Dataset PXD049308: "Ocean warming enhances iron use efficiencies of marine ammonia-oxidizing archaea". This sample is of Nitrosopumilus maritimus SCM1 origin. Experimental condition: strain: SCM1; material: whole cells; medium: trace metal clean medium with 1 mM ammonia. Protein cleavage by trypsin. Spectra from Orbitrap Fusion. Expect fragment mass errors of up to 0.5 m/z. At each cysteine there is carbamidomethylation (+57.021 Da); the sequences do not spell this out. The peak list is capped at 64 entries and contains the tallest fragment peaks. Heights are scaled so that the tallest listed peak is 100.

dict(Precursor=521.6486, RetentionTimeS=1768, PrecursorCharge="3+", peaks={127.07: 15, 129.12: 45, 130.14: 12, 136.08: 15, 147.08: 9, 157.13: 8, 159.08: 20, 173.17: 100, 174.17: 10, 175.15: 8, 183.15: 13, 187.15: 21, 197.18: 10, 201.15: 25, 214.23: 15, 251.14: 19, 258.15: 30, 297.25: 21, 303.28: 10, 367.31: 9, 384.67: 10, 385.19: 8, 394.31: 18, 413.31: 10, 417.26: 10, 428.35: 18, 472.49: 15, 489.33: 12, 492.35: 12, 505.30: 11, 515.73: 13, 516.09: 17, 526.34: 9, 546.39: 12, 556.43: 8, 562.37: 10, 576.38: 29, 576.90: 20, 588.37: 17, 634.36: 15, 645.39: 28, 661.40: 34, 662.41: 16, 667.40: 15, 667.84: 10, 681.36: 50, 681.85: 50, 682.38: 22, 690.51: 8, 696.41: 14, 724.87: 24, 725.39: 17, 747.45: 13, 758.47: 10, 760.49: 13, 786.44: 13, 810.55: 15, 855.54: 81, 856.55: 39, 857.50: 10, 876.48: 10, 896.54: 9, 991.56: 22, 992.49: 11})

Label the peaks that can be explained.
y3: 417.26
y4: 546.39
y5: 645.39
y6: 758.47
y7: 855.54
y7++: 428.35
y10++: 576.38
y12++: 661.40
y1-H2O: 157.13
b6-H2O: 562.37
a2: 214.23
b4-H2O or b8-H2O++: 394.31
y8++ or b5-NH3: 492.35
precursor-H2O+++: 515.73
y7 iso1: 856.55

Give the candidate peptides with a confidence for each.
QLGLPAKPIVELER
Conf.: 0.99

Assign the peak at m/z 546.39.
Identity of m/z 546.39: y4 - the last 4 residues (ELER), charge 1+.

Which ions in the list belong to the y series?
y3, y4, y5, y6, y7, y10 and y12.